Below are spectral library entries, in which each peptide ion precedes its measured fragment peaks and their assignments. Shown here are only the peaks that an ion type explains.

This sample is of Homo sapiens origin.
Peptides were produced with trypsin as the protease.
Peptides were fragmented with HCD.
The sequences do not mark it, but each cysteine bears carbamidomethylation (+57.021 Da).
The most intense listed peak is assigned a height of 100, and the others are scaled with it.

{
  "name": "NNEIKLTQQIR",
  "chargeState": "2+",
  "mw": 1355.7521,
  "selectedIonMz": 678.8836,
  "mz_array": [886.5453, 758.4488, 358.1346, 229.0929, 645.3666, 999.6288, 670.3663, 175.1184, 341.1073, 101.0711, 212.0651, 1128.6613, 216.0964, 544.3159, 443.7743, 471.2184, 102.0549, 621.8608, 416.2603, 371.2281, 500.3171, 244.0914, 694.3829, 695.3645, 158.0923, 288.2015],
  "intensity_array": [100, 90, 84, 73, 63, 39, 30, 28, 24, 22, 20, 17, 16, 14, 14, 12, 12, 8, 7, 7, 5, 5, 5, 4, 4, 4],
  "assignment": ["y7", "y6", "b3", "b2", "y5", "y8", "precursor-NH3^2", "y1", "b3-NH3", "imm. Q", "b2-NH3", "y9", "int(NE-CO)", "y4", "y7^2", "b4", "imm. E", "y10^2", "y3", "int(EIK)", "y8^2", "int(NE)", "b6-H2O", "b6-NH3", "y1-NH3", "y2"]
}
Match confidence: firm, 99%